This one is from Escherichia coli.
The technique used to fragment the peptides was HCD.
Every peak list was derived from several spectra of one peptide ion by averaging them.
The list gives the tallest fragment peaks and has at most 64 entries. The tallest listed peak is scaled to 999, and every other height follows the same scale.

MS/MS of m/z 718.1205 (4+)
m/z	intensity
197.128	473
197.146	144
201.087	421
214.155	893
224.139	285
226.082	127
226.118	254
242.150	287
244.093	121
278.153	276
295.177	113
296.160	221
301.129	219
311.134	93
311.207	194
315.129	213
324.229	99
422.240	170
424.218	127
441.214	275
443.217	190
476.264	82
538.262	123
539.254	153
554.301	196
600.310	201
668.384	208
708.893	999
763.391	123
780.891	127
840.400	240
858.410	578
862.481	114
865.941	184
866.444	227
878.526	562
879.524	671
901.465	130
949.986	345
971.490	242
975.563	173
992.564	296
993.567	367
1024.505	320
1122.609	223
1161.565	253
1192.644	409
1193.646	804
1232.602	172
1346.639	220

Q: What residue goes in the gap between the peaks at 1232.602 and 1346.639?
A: The peaks are 114.037 apart, matching asparagine (N) with residue mass 114.043.

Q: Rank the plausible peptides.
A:
1) YHSLVGSNIPAGLTINAHFNGMVMAVR | 0.99

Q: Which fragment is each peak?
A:
858.410  b8
949.986  y18^2
1024.505  y9
242.150  int(AGL)
226.118  int(PAG)
1161.565  y10
971.490  b9
840.400  b8-H2O
866.444  y16^2+i
1346.639  y12
301.129  b2
600.310  b5
865.941  y16^2
1232.602  y11
901.465  y17^2
780.891  y14^2
763.391  y7
476.264  y4

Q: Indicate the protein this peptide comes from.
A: Bifunctional protein TrpGD (trpGD, P00904), residues 132 to 158.

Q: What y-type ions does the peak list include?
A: y4, y7, y9, y10, y11, y12, y14, y16, y17 and y18.